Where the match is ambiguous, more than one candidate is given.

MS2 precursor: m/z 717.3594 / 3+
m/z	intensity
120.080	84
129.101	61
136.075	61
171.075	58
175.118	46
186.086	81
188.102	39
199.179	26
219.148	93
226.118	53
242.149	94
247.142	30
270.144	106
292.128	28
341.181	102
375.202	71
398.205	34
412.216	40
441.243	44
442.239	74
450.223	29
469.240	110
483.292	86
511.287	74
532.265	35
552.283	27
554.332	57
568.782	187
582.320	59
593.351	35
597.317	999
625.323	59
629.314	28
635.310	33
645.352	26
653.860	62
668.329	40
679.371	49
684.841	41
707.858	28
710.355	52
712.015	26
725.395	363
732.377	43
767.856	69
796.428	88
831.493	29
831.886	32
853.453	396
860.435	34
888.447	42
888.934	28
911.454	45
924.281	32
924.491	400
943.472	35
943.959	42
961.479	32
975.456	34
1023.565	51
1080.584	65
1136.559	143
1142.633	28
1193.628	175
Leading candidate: FVQLKN(+0.98)NSDKDQSLGNWR
Conf.: 0.55
Not ruled out: FVQLKNN(+0.98)SDKDQSLGNWR (0.30); none of these (0.15)
Positional isomers that this scan does not fully resolve.
From protein: Lamin-B2 (LMNB2, Q03252) | Location: 485-502 | Neutral mass: 2149.056 Da
Annotated peaks (best match): 120.080: F immonium | 175.118: y(1) | 219.148: a(2) | 247.142: b(2) | 375.202: b(3) | 532.265: y(4) | 552.283: y(9)++ | 635.310: y(16)+++ | 645.352: y(5) | 732.377: y(6) | 767.856: y(13)++ | 831.886: y(14)++ | 860.435: y(7) | 888.447: y(15)++ | 943.472: y(16)-H2O++ | 943.959: y(16)-NH3++ | 975.456: y(8)

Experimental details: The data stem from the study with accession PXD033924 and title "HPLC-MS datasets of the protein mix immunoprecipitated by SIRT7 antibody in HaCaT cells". The sample under study is from Homo sapiens. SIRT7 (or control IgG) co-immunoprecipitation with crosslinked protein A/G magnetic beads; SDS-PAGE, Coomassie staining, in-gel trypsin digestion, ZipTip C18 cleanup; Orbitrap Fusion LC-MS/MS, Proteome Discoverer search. Cleavage enzyme: trypsin. Measured on Orbitrap Fusion (HCD).